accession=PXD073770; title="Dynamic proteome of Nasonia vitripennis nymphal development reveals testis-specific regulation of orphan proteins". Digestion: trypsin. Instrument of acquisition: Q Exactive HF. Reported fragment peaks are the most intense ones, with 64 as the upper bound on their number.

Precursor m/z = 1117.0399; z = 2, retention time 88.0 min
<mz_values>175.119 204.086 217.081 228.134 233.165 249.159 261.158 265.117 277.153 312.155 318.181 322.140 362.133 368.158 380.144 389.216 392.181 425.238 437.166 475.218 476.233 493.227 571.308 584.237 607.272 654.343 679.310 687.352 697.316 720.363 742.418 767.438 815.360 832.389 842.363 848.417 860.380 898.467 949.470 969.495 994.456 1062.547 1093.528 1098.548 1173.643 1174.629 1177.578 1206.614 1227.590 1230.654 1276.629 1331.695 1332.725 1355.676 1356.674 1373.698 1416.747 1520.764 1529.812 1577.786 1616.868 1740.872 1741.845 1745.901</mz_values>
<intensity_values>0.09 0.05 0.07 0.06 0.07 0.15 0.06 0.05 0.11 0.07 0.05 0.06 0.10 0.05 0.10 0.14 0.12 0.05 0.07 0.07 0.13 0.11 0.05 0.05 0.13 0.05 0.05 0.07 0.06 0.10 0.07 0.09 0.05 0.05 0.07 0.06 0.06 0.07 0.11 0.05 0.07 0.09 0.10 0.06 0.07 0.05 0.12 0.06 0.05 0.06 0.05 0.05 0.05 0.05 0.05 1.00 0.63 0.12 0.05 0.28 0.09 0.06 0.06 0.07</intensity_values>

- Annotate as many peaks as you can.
  476.233 = y4; 607.272 = y5 +M; 720.363 = y6 +L; 848.417 = y7 +Q; 949.470 = y8 +T; 1062.547 = y9 +L; 1177.578 = y10 +D; 1276.629 = y11 +V; 1373.698 = y12 +P; 687.352 = y12^2; 1520.764 = y13 +F; 1577.786 = y14 +G; 1740.872 = y15 +Y; 277.153 = b2 +LY; 392.181 = b3 +D; 493.227 = b4 +T; 860.380 = b7 +YGF; 1355.676 = y12-H2O; 1356.674 = y12-NH3; 475.218 = b4-H2O; 842.363 = b7-H2O; 249.159 = a2; 832.389 = a7; 217.081 = int(DT); 265.117 = int(TY); 312.155 = int(PVD); 322.140 = int(TYG); 362.133 = int(YDT-H2O); 368.158 = int(YGF); 380.144 = int(YDT); 425.238 = int(PVDL); 437.166 = int(DTYG); 654.343 = int(PVDLTQ)

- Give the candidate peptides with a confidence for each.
  LYDTYGFPVDLTQLMAEEK (almost certain, 99%)